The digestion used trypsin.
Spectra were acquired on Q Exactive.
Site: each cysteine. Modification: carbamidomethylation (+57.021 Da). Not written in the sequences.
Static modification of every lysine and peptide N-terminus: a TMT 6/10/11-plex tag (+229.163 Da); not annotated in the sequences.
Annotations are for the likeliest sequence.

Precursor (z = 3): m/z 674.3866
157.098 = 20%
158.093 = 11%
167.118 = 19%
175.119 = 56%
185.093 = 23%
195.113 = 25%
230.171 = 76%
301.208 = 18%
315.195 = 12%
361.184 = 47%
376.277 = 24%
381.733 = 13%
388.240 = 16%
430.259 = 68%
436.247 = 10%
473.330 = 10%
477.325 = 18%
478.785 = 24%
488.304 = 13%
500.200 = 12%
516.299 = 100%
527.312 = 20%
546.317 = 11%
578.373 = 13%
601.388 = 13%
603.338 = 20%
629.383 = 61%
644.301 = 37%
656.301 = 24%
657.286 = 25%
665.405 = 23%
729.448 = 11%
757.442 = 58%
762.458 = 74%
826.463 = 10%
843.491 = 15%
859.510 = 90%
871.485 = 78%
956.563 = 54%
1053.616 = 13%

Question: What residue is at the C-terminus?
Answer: Lysine, i.e. K.

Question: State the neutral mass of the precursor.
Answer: First m/z − 1.00728, then × 3: 2020.138 Da.

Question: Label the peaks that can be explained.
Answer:
b3: 516.299
y6: 859.510
b6: 871.485
whole tag: 230.171
y5: 762.458
y6(2+): 430.259
b4: 629.383
b5: 757.442
y7: 956.563
int PP: 195.113
y1: 376.277
y7(2+): 478.785
int PS: 185.093
y4: 665.405
y8(2+): 527.312
int PS-28: 157.098
int PP-28: 167.118
b1: 301.208
y2: 477.325
b2: 388.240
a6: 843.491
a4: 601.388
y5(2+): 381.733
y8: 1053.616
a3: 488.304
y3: 578.373
a5: 729.448

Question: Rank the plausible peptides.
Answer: ASQLQNPPPPPSTTK
ID confidence: very strong
Competing matches: none in contention

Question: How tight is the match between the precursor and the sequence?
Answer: The calculated m/z comes out at 674.3859, for an error of +1.0 ppm.